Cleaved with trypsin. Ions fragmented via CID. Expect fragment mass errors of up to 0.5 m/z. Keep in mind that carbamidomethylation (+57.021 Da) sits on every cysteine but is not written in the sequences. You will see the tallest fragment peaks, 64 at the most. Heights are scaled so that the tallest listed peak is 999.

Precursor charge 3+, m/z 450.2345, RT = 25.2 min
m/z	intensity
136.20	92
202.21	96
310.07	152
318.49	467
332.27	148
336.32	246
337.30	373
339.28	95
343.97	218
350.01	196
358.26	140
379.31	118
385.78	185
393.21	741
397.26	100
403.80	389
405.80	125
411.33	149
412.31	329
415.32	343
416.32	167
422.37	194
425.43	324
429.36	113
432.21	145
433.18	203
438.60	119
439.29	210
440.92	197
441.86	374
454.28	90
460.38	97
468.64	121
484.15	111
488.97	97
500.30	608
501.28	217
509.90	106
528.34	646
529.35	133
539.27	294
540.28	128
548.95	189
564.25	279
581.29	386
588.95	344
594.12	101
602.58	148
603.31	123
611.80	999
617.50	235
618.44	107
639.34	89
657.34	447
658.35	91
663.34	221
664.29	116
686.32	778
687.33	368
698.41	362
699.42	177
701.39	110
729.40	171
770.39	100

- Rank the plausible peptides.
  KTAQAYFQTYK (99%)

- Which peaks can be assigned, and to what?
  imm. Y (136.20), a2+ (202.21), y2+ (310.07), b6++ (332.27), y5++ (343.97), b7++ (405.80), y3+ (411.33), y6++ (425.43), b4+ (429.36), b5+ (500.30), b5+ iso1 (501.28), y4+ (539.27), y4+ iso1 (540.28), b6+ (663.34), b6+ iso1 (664.29), y5+ (686.32), y5+ iso1 (687.33)

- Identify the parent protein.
  Proteasome subunit alpha type (CHLRE_08g373250v5, A8JEW4), residues 92 to 102.

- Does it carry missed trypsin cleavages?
  Count: 1. Location: after K1.

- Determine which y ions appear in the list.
  y2, y3, y4, y5 and y6.